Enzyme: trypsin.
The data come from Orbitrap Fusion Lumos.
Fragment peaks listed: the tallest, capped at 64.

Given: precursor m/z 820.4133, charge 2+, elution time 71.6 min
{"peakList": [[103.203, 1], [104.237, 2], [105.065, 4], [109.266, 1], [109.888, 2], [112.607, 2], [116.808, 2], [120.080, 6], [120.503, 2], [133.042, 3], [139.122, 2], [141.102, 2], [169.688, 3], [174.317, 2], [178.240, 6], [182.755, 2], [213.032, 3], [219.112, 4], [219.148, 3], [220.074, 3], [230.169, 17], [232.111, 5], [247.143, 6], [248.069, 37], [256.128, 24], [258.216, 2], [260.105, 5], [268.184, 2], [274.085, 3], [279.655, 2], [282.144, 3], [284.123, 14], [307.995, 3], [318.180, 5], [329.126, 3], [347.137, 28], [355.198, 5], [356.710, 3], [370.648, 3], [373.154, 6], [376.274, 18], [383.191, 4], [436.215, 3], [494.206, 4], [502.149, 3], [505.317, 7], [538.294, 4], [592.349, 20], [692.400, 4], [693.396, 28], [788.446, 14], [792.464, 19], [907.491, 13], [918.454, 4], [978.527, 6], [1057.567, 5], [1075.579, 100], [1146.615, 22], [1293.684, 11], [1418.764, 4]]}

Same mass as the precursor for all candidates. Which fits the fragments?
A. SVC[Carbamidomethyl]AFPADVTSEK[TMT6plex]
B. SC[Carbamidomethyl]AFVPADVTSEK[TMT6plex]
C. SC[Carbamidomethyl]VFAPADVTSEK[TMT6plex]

Final answer: C, SC[Carbamidomethyl]VFAPADVTSEK[TMT6plex]. b and y ions that find a matching peak: 11 for A, 10 for B and 14 for C.

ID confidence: 99%
Peak annotations: 376.274 [y1 +K[TMT6plex]] | 505.317 [y2 +E] | 592.349 [y3 +S] | 693.396 [y4 +T] | 792.464 [y5 +V] | 907.491 [y6 +D] | 978.527 [y7 +A] | 1075.579 [y8 +P] | 538.294 [y8 2+] | 1146.615 [y9 +A] | 1293.684 [y10 +F] | 248.069 [b2 +SC[Carbamidomethyl]] | 347.137 [b3 +V] | 494.206 [b4 +F] | 1057.567 [y8-H2O] | 329.126 [b3-H2O] | 220.074 [a2] | 219.112 [internal FA] | 219.148 [internal VF-CO] | 232.111 [internal C[Carbamidomethyl]V-CO] | 247.143 [internal VF] | 260.105 [internal C[Carbamidomethyl]V] | 284.123 [internal PAD] | 318.180 [internal VFA] | 383.191 [internal PADV] | 120.080 [imm F] | 133.042 [imm C(cam)] | 230.169 [cleaved tag]